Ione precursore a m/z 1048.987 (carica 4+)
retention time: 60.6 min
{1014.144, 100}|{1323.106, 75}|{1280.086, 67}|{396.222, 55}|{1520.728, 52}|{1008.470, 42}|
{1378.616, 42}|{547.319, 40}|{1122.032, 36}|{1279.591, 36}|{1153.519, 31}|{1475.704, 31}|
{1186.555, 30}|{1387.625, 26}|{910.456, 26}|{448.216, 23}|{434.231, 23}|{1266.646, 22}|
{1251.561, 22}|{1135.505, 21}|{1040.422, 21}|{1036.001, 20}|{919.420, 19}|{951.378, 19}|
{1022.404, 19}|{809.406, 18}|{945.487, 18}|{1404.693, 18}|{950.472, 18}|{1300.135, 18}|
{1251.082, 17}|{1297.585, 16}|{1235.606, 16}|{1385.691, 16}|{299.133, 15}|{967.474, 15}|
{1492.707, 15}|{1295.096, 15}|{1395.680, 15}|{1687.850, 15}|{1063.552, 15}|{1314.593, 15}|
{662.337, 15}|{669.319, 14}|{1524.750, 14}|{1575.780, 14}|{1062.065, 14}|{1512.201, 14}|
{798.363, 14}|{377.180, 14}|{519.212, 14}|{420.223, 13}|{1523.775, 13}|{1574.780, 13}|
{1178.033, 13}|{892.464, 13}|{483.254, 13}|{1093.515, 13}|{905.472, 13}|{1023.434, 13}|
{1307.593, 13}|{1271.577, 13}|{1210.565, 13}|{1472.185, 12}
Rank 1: GGTTGYDM[+15.9949]AVALPGLQSGEEGDD[+57.0215]DLFKENNKTFDITTGR
Estimated confidence: 35%
Other possibilities: GGTTGYDM[+15.9949]AVALPGLQSGEEGDDD[+57.0215]LFKENNKTFDITTGR (prob. 30%); GGTTGYDM[+15.9949]AVALPGLQSGEEGD[+57.0215]DDLFKENNKTFDITTGR (prob. 5%); another sequence or form (prob. 30%)
The doubt is over which residue is modified.
Ions assigned, assuming the first: 434.231 -> y4+, 547.319 -> y5+, 662.337 -> y6+, 809.406 -> y7+, 910.456 -> y8+, 1266.646 -> y11+, 1395.680 -> y12+, 1523.775 -> y13+, 892.464 -> y15++, 1036.001 -> y17++, 1093.515 -> y18++, 1122.032 -> y19++, 1186.555 -> y20++, 1251.082 -> y21++, 1279.591 -> y22++, 1323.106 -> y23++, 1472.185 -> y26++, 1520.728 -> y27++, 1014.144 -> y27+++, 1040.422 -> b11+, 1153.519 -> b12+, 1307.593 -> b14+, 1178.033 -> y20-NH3++, 1314.593 -> y23-NH3++, 1378.616 -> y24-NH3++, 1512.201 -> y27-NH3++, 299.133 -> b4-H2O+, 519.212 -> b6-H2O+, 951.378 -> b10-H2O+, 1135.505 -> b12-H2O+, 396.222 -> int(PGLQ), 483.254 -> int(PGLQS), 1280.086 -> y22++ 13C

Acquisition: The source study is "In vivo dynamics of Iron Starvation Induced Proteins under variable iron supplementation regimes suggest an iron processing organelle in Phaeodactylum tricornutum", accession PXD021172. Sample source (organism): Phaeodactylum tricornutum. Sample conditions: material: cells. Enzyme: trypsin. The instrument was Q Exactive Plus.